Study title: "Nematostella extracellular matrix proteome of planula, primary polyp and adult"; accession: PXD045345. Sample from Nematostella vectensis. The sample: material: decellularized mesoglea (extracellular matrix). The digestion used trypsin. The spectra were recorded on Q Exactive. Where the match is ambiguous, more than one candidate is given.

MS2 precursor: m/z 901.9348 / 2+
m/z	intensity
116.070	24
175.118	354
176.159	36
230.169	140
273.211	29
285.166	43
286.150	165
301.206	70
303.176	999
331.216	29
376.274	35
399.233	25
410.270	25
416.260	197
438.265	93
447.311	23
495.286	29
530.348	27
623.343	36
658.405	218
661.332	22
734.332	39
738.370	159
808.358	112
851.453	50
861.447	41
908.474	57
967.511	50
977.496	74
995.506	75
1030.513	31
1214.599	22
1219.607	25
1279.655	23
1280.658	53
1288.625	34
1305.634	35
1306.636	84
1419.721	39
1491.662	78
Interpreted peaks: y(1) +R at 175.118, y(2) +Q at 303.176, y(3) +I at 416.260, y(7) at 808.358, b(1) +[+229.1629]-A at 301.206, b(2) +H at 438.265, b(3) +G at 495.286, b(4) +Q at 623.343, b(5) +D at 738.370, b(6) +L at 851.453, b(7) +G at 908.474, b(8) +S at 995.506, y(2)-H2O at 285.166, y(2)-NH3 at 286.150, y(3)-NH3 at 399.233, b(8)-H2O at 977.496, a(1) at 273.211, a(2) at 410.270, a(8) at 967.511, tag ion at 230.169
What it could be:
1) [+229.1629]-AHGQDLGSPGSC[+47.9847]IQR (probable)
Modifications: a TMT 6/10/11-plex tag on the N-terminus and trioxidation on C12
Molecular formula: C69[13C]4H120N23[15N]O27S
Monoisotopic mass: 1801.8580 Da
Explained intensity: 75%
Backbone bonds with an ion: 11 of 14
Residues whose order the peaks leave open: P9-C12